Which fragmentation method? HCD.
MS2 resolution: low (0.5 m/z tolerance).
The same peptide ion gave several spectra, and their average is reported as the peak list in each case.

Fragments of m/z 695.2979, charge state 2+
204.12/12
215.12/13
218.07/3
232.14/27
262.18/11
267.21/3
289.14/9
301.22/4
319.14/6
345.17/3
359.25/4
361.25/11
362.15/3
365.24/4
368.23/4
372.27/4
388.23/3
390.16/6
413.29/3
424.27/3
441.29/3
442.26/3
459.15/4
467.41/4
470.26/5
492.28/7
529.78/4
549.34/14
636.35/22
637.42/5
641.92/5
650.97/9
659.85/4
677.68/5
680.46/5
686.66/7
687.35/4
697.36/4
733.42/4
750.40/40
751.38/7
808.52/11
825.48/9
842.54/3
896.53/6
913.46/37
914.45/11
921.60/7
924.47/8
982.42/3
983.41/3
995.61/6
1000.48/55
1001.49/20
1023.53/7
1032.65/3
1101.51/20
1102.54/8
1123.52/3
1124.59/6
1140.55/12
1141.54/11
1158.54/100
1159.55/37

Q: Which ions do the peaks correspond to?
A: y2 = 262.18, y3 = 361.25, y4 = 492.28, y5 = 549.34, y6 = 636.35, y7 = 750.40, y8 = 913.46, y9 = 1000.48, y10 = 1101.51, y11 = 1158.54, y12^2 = 659.85, b2 = 232.14, b3 = 289.14, b4 = 390.16, y7-NH3 = 733.42, y9-H2O = 982.42, y9-NH3 = 983.41, y11-H2O = 1140.55, y12-H2O^2 = 650.97, b2-NH3 = 215.12, b4-H2O = 372.27, b5-H2O = 459.15, a2 = 204.12, y6+i = 637.42, y7+i = 751.38, y8+i = 914.45, y9+i = 1001.49, y10+i = 1102.54, y11+i = 1159.55

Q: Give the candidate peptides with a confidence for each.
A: AC(cam)GTSYNSGMVSR - 0.99

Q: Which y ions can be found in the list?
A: y2, y3, y4, y5, y6, y7, y8, y9, y10, y11 and y12.

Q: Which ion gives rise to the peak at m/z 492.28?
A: The peak at m/z 492.28 comes from y4, that is, the last 4 residues (MVSR), charge 1+.